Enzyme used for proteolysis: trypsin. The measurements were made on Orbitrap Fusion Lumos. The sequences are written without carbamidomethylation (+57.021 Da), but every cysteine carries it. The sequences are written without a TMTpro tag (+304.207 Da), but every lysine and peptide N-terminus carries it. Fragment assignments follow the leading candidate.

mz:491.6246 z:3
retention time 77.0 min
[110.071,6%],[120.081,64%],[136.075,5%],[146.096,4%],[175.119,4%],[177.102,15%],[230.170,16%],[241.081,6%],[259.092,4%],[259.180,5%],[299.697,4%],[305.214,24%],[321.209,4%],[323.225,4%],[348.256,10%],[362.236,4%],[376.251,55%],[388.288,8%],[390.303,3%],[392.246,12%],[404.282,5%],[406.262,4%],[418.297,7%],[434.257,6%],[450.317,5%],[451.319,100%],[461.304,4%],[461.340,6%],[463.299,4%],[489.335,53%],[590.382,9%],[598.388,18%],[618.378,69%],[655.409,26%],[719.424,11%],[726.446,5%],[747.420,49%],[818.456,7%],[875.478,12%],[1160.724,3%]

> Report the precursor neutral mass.
1471.852 Da [(m/z − 1.00728) × 3].

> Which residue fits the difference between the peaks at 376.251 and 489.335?
Difference 113.084, in line with leucine or isoleucine (L/I) (residue mass 113.084).

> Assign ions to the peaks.
imm F: 120.081
int EE-H2O: 241.081
int EE: 259.092
y(2)(2+): 299.697
whole tag: 305.214
a(1): 348.256
b(1): 376.251
y(1): 451.319
a(2): 461.340
b(2): 489.335
a(3): 590.382
y(2): 598.388
b(3): 618.378
y(3): 655.409
a(4): 719.424
y(4): 726.446
b(4): 747.420
b(5): 818.456
b(6): 875.478

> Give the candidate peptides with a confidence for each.
#1 ALEEAGFK - 0.99

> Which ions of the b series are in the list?
b1, b2, b3, b4, b5 and b6.